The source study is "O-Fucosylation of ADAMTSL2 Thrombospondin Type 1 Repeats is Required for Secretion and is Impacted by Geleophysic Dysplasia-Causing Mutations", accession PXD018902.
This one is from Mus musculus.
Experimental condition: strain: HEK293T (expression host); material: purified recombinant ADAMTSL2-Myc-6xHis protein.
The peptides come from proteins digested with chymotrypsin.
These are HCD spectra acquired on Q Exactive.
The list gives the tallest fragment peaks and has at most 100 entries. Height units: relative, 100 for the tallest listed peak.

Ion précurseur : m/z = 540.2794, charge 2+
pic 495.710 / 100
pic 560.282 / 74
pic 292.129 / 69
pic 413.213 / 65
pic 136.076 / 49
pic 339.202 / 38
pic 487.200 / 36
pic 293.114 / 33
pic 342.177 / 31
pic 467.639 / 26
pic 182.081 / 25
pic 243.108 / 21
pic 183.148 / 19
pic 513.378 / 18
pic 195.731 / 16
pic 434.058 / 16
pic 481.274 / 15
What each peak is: 136.076 is imm. Y, 182.081 is y1, 243.108 is b2, 292.129 is y2-H2O, 293.114 is y2-NH3, 339.202 is internal-PLQ, 342.177 is b3, 413.213 is b4, 560.282 is b5
Proposed peptide: NQVAFPLQY - 0.99
Mods: none
Formula: C51H74N12O14
Theoretical neutral mass: 1078.5447 Da
Mass error: -0.5 ppm
Matched intensity: 62%
Bond coverage: 5 of 8
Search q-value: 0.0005
Protein match: Splicing factor 3B subunit 3 (Sf3b3, Q921M3)
Taxon: Mus musculus
Measured neutral mass: 1078.544 Da